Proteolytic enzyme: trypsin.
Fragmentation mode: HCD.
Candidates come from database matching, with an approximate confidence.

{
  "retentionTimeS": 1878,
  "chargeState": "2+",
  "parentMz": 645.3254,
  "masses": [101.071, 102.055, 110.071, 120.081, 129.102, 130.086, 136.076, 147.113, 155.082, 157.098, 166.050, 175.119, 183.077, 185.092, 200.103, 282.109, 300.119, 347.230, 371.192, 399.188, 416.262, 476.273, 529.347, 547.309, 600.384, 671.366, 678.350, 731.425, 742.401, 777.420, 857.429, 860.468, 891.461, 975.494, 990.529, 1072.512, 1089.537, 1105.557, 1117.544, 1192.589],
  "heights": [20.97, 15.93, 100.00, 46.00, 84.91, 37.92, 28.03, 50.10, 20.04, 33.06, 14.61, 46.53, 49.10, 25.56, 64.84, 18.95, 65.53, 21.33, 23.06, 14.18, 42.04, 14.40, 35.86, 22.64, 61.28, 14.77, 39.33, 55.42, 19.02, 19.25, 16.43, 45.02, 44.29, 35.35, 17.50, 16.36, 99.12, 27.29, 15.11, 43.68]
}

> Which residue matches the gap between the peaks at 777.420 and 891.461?
Peak-to-peak difference 114.041; matches asparagine (N), residue mass 114.043.

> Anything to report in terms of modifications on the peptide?
Negative.

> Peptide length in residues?
Residues: 12.

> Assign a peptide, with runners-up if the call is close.
PSDVNVMAESLK
Estimated confidence: 99%

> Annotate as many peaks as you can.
[(102.055, "immonium E"), (129.102, "y1-H2O"), (130.086, "y1-NH3"), (147.113, "y1"), (157.098, "a2"), (185.092, "b2"), (282.109, "b3-H2O"), (300.119, "b3"), (347.230, "y3"), (371.192, "a4"), (399.188, "b4"), (476.273, "y4"), (547.309, "y5"), (678.350, "y6"), (777.420, "y7"), (891.461, "y8"), (990.529, "y9"), (1105.557, "y10"), (1192.589, "y11")]

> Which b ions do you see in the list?
b2, b3 and b4.